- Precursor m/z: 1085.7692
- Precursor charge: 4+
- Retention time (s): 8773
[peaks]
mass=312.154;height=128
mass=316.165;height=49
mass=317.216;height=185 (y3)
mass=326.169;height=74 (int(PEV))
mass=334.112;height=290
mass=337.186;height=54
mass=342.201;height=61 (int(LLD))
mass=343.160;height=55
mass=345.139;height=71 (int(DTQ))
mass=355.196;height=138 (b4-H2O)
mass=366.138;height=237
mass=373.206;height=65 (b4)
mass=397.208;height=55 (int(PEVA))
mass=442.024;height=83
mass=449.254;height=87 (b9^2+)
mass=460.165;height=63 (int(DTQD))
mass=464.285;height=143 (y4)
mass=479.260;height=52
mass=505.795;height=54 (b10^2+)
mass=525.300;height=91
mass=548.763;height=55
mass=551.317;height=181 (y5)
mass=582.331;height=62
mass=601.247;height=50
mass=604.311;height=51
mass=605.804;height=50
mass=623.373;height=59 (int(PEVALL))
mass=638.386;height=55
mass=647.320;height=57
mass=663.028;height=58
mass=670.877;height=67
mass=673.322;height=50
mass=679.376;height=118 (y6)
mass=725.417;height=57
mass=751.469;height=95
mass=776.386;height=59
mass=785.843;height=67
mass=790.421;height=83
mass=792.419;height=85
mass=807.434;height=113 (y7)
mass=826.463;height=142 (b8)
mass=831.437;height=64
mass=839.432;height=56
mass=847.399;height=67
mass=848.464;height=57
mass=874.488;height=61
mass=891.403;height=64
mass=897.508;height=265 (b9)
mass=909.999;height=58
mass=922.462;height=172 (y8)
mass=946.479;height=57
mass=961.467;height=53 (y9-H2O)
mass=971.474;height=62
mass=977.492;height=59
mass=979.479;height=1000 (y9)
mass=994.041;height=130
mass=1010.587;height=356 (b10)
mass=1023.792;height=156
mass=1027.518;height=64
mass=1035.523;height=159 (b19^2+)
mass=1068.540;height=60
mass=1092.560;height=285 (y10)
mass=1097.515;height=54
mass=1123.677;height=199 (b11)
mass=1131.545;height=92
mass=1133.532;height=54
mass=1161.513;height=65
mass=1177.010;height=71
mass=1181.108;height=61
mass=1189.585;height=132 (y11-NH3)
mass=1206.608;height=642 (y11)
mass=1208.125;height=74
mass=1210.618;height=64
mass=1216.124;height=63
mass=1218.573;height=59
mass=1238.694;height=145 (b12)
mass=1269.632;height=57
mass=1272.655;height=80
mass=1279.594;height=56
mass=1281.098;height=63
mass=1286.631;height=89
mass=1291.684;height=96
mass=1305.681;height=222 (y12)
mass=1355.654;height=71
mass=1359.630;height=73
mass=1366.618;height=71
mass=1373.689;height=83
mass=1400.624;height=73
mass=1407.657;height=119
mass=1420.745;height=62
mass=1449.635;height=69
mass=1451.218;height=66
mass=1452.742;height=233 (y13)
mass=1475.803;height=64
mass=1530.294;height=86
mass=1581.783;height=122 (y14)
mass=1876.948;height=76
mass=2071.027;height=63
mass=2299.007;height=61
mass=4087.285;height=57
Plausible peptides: {"TASIKPEVALLDTQDMENISEDDGWEFVNLGDQQSFGIK": "confident, 99%"}
Monoisotopic mass: 4339.0478 Da
Bonds covered: 19 of 38
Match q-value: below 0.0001
Protein match: Karyopherin (importin) beta 3 (IPO5, A0A671UIE3)
Location: 634-672
Observed mass: 4339.048 Da
Order not fixed by the main ion series: T1-I4, K5-V8, T13-I19, S20-W25, G37-K39

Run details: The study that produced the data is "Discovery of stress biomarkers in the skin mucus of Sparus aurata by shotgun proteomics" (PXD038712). The sample under study is from Sparus aurata. The sample: material: skin mucus; treatment: repeated net-handling. Proteolytic enzyme: trypsin. Spectra were acquired on Q Exactive.